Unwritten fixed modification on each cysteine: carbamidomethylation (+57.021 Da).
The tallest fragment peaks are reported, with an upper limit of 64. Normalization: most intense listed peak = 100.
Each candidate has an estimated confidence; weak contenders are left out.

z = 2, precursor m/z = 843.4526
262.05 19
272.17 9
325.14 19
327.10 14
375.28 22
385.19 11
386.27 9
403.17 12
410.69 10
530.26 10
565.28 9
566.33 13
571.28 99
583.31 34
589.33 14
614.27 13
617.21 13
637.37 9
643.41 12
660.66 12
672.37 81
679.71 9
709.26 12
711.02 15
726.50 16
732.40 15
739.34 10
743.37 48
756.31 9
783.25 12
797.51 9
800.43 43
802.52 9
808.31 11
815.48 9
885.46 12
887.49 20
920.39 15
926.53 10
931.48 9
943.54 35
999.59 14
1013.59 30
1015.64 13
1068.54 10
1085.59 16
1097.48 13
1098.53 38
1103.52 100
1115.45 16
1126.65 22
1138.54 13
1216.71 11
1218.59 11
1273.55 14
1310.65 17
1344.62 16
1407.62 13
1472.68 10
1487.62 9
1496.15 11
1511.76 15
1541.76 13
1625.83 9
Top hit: VLEQLCE[+14.0157]QTPVLSR [high]
Molecular formula: C72H124N20O24S | Calculated mass: 1684.8818 Da | Mass error: +5.2 ppm | Backbone bonds with an ion: 10 of 13 | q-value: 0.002 | Organism: Leishmania donovani | Measured neutral mass: 1684.891 Da | Stretches of unproven order: V1-E3, P10-V11
Identified fragments:
1103.52: y9
571.28: y5
672.37: y6
743.37: b6
800.43: y7
1098.53: b9-NH3
943.54: y8
583.31: b5
375.28: y3
262.05: y2
1115.45: b9
1344.62: y11
1511.76: b13
1097.48: b9-H2O
566.33: b5-NH3
1407.62: b12-NH3
1216.71: y10
565.28: b5-H2O

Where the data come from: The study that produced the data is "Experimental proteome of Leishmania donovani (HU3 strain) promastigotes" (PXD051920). The sample comes from Leishmania donovani. Recorded for this sample: strain: HU3; material: promastigote cells; time: mid-logarithmic growth phase; medium: RPMI with 10% fetal bovine serum and hemin. Proteolysis was carried out with trypsin. Measured on LTQ Orbitrap Velos. MS2 resolution: low (0.5 m/z tolerance).